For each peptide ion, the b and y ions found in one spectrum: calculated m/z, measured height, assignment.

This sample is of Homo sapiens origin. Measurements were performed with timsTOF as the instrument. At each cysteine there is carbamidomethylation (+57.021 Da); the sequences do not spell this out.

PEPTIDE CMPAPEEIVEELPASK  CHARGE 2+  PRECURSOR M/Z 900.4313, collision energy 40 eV
292.078, 73 <b2> / 389.131, 59 <b3> / 402.235, 95 <y4> / 460.168, 63 <b4> / 515.319, 55 <y5> / 644.361, 28 <y6> / 773.404, 69 <y7> / 872.472, 91 <y8> /
928.390, 47 <b8> / 985.556, 24 <y9> / 1027.459, 23 <b9> / 1114.599, 100 <y10> / 1156.501, 23 <b10> / 1243.642, 27 <y11> / 1285.544, 59 <b11> / 1340.694, 36 <y12> /
1398.628, 20 <b12> / 1411.731, 30 <y13> / 1508.784, 63 <y14>

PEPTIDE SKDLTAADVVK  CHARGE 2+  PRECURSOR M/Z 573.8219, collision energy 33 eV
246.181, 28 <y2> / 331.161, 29 <b3> / 345.250, 26 <y3> / 444.245, 59 <b4> / 460.277, 65 <y4> / 531.314, 27 <y5> / 545.293, 37 <b5> / 602.351, 55 <y6> /
687.367, 44 <b7> / 703.398, 30 <y7> / 802.394, 51 <b8> / 816.483, 67 <y8> / 901.463, 37 <b9> / 931.509, 100 <y9>

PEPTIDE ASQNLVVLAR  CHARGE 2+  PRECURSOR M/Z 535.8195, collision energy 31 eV
246.156, 14 <y2> / 287.135, 4 <b3> / 359.240, 18 <y3> / 401.178, 40 <b4> / 458.309, 60 <y4> / 514.262, 10 <b5> / 557.377, 100 <y5> / 613.330, 11 <b6> /
670.461, 43 <y6> / 712.399, 9 <b7> / 784.504, 46 <y7> / 825.483, 6 <b8> / 896.520, 10 <b9> / 912.562, 8 <y8> / 999.595, 9 <y9>

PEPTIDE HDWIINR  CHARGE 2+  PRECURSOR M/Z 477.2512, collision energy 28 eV
253.093, 49 <b2> / 402.246, 61 <y3> / 439.172, 26 <b3> / 515.330, 25 <y4> / 552.257, 25 <b4> / 665.341, 21 <b5> / 701.409, 100 <y5> / 779.383, 13 <b6> /
816.436, 44 <y6>

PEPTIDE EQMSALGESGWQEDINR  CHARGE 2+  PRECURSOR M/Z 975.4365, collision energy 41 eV
258.108, 56 <b2> / 289.162, 25 <y2> / 389.149, 43 <b3> / 402.246, 50 <y3> / 517.273, 46 <y4> / 547.218, 53 <b5> / 646.315, 34 <y5> / 660.302, 40 <b6> /
717.324, 22 <b7> / 774.374, 21 <y6> / 846.366, 50 <b8> / 933.398, 50 <b9> / 960.453, 26 <y7> / 1017.475, 21 <y8> / 1104.507, 45 <y9> / 1176.499, 29 <b11> /
1233.549, 100 <y10> / 1290.571, 37 <y11> / 1403.655, 33 <y12> / 1433.600, 30 <b13> / 1474.692, 71 <y13> / 1561.724, 25 <y14>

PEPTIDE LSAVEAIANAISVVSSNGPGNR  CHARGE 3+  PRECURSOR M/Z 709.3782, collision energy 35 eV
272.160, 68 <b3> / 351.170, 35 <y7^2+> / 371.229, 76 <b4> / 443.236, 54 <y4> / 500.258, 65 <y5> / 500.271, 86 <b5> / 571.309, 100 <b6> / 614.300, 83 <y6> /
684.393, 67 <b7> / 701.333, 54 <y7> / 755.430, 44 <b8> / 788.365, 74 <y8> / 813.932, 84 <y17^2+> / 869.473, 83 <b9> / 887.433, 65 <y9> / 940.510, 44 <b10> /
986.501, 68 <y10> / 1053.594, 31 <b11> / 1073.533, 35 <y11> / 1140.626, 19 <b12> / 1186.617, 48 <y12> / 1257.655, 40 <y13>

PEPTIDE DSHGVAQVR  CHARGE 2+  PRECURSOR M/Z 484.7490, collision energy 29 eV
274.187, 1 <y2> / 340.125, 15 <b3> / 397.147, 15 <b4> / 402.246, 3 <y3> / 473.283, 26 <y4> / 496.215, 8 <b5> / 567.252, 4 <b6> / 572.352, 19 <y5> /
629.373, 100 <y6> / 695.311, 2 <b7> / 766.432, 6 <y7> / 794.379, 4 <b8> / 853.464, 1 <y8>

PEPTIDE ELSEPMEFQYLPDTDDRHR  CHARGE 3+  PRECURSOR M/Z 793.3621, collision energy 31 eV
243.134, 39 <b2> / 330.166, 63 <b3> / 459.209, 21 <b4> / 468.279, 41 <y3> / 506.234, 83 <y8^2+> / 562.776, 37 <y9^2+> / 583.306, 36 <y4> / 708.337, 41 <y11^2+> /
781.871, 79 <y12^2+> / 816.344, 35 <b7> / 846.392, 31 <y13^2+> / 960.439, 79 <y15^2+> / 963.413, 20 <b8> / 1024.960, 100 <y16^2+> / 1068.476, 74 <y17^2+>